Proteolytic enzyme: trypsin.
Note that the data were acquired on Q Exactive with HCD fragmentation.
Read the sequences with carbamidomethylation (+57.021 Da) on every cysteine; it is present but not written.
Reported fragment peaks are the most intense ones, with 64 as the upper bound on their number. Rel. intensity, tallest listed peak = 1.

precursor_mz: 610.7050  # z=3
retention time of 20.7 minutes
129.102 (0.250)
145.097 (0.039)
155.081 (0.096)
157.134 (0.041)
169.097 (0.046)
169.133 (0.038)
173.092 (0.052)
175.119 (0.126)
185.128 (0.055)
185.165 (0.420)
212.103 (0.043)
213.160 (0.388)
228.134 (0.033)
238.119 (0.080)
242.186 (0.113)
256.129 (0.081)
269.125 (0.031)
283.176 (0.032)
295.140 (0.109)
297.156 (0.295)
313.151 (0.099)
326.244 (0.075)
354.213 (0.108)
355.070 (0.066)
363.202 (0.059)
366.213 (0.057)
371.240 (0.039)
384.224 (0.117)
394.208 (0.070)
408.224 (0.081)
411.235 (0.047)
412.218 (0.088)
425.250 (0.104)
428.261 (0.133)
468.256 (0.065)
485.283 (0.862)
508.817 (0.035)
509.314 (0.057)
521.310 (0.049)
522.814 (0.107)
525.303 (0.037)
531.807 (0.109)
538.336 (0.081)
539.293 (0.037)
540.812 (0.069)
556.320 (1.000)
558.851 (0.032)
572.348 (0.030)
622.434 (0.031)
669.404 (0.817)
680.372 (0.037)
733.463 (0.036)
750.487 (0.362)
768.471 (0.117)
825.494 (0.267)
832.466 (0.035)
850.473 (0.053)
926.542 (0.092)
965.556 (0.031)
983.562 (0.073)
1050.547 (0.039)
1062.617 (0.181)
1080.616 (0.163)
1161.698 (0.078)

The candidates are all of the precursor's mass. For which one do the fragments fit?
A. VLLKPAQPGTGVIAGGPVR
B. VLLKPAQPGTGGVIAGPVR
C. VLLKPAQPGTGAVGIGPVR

VLLKPAQPGTGVIAGGPVR (A). Count the b and y ions that match: 17 for A, 14 for B and 14 for C.

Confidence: 99%
Ion assignments:
int(PG): 155.081
int(IA-28): 157.134
int(PA): 169.097
y1: 175.119
int(IA): 185.128
a2: 185.165
int(GGP): 212.103
b2: 213.160
int(PGT-18): 238.119
int(LK): 242.186
int(PGT): 256.129
int(PAQ): 297.156
int(PGTG): 313.151
b3: 326.244
y3-17: 354.213
y3: 371.240
int(PAQP): 394.208
y4-17: 411.235
int(PGTGV): 412.218
int(KPAQ): 425.250
y4: 428.261
y5-17: 468.256
y5: 485.283
b11-18^2: 522.814
int(PGTGVI): 525.303
y12-18^2: 531.807
y6-17: 539.293
y12^2: 540.812
y6: 556.320
b12-18^2: 572.348
b6: 622.434
y7: 669.404
y15-17^2: 680.372
b7-17: 733.463
b7: 750.487
y8: 768.471
y9: 825.494
y10: 926.542
y11-18: 965.556
y11: 983.562
y12: 1080.616
b12: 1161.698